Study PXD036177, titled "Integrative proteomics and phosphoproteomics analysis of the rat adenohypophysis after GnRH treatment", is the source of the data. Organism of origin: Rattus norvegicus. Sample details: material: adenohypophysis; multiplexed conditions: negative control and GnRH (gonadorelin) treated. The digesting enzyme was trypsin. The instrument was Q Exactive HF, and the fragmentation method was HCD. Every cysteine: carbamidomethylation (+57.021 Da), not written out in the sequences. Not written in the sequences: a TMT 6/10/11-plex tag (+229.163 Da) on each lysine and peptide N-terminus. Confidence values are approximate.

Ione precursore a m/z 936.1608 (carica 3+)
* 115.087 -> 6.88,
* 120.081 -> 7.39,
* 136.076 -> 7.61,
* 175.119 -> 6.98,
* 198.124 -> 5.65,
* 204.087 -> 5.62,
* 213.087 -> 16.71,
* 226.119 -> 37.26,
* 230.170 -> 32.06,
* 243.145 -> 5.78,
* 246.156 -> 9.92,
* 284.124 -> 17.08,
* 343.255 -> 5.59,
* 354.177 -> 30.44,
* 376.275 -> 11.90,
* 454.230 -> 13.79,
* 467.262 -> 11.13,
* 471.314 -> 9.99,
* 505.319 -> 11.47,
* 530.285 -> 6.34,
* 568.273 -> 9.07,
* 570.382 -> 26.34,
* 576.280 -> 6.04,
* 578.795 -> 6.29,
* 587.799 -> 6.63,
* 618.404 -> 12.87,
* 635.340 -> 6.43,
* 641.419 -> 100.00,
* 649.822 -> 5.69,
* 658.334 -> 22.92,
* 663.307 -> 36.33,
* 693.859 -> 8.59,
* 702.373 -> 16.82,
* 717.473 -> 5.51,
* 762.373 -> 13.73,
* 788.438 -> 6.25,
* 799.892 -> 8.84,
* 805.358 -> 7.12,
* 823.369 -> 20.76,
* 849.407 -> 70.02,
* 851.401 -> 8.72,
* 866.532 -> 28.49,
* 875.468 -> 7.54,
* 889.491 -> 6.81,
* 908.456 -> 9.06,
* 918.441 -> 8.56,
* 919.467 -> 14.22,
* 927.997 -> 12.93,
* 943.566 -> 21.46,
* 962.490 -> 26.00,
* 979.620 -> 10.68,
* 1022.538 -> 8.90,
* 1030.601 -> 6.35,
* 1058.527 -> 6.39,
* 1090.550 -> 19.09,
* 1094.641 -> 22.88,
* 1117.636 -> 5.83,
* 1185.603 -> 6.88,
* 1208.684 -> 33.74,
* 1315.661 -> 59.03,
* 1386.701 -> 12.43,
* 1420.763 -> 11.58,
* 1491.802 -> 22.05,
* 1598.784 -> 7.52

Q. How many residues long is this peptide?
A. A total of 24 residues.

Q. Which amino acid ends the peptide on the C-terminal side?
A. Residue: arginine (R).

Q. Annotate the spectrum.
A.
175.12,y1 +R
246.16,y2 +A
576.28,y5 +NSE
663.31,y6 +S
762.37,y7 +V
849.41,y8 +S
962.49,y9 +I
1090.55,y10 +Q
1315.66,y12 +PQ
658.33,y12++
1386.70,y13 +A
693.86,y13++
1598.78,y15 +PD
799.89,y15++
343.26,b1 +I
471.31,b2 +Q
570.38,b3 +V
641.42,b4 +A
866.53,b6 +PQ
979.62,b7 +L
1094.64,b8 +D
1208.68,b9 +N
1420.76,b11 +PD
1491.80,b12 +A
649.82,y12-NH3++
198.12,int PQ-CO
213.09,int PD
226.12,int PQ
284.12,int PDA
354.18,int PQQ
454.23,int PQLD
467.26,int PQQI
568.27,int PQLDN
230.17,intact tag

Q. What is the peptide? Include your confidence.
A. IQVAPQLDNPDAPQQISVSNSEAR (0.99)

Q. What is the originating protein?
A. Laminin subunit alpha 2 (Lama2, A0A8I5ZPP7), residues 639 to 662 (shared; other genes: 1).